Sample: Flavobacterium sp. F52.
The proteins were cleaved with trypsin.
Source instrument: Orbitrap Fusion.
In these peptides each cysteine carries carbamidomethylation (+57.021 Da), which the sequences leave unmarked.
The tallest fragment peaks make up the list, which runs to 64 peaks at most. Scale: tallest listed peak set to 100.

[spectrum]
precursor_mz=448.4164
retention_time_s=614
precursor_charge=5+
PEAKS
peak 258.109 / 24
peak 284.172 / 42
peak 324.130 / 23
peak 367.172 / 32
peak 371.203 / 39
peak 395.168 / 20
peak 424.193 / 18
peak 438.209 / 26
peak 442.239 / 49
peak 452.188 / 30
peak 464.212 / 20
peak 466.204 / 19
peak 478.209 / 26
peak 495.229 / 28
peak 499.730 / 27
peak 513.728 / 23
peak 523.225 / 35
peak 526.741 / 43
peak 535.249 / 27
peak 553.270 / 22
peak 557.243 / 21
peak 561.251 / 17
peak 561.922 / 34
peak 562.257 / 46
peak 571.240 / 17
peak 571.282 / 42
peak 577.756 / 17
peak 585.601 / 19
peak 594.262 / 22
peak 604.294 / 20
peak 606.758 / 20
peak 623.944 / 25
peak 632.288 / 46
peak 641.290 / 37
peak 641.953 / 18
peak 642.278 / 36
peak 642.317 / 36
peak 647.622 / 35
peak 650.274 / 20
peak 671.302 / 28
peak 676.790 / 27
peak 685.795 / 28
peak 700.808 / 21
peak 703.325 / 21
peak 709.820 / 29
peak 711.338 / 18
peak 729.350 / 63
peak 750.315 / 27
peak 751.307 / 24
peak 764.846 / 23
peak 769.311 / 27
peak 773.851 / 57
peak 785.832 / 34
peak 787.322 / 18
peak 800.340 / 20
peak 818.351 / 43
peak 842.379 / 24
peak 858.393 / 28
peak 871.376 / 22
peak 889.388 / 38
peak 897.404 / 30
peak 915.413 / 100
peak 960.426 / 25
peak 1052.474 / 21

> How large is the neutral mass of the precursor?
Applying (m/z − 1.00728) × 5 yields 2237.046 Da.

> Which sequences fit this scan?
ILAADAHGAHGTAHGESAEASHK (confidence 0.99)

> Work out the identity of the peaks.
284.172: y(2)+ +HK, 371.203: y(3)+ +S, 442.239: y(4)+ +A, 571.282: y(5)+ +E, 642.317: y(6)+ +A, 729.350: y(7)+ +S, 858.393: y(8)+ +E, 915.413: y(9)+ +G, 1052.474: y(10)+ +H, 526.741: y(10)++, 562.257: y(11)++ +A, 641.290: y(13)++ +GT, 709.820: y(14)++ +H, 773.851: y(16)++ +GA, 842.379: y(17)++ +H, 561.922: y(17)+++, 585.601: y(18)+++ +A, 623.944: y(19)+++ +D, 647.622: y(20)+++ +A, 671.302: y(21)+++ +A, 553.270: y(5)-H2O+, 711.338: y(7)-H2O+, 897.404: y(9)-H2O+, 632.288: y(13)-H2O++, 764.846: y(16)-H2O++, 258.109: int AAD, 324.130: int DAH, 367.172: int AHGT, 395.168: int ADAH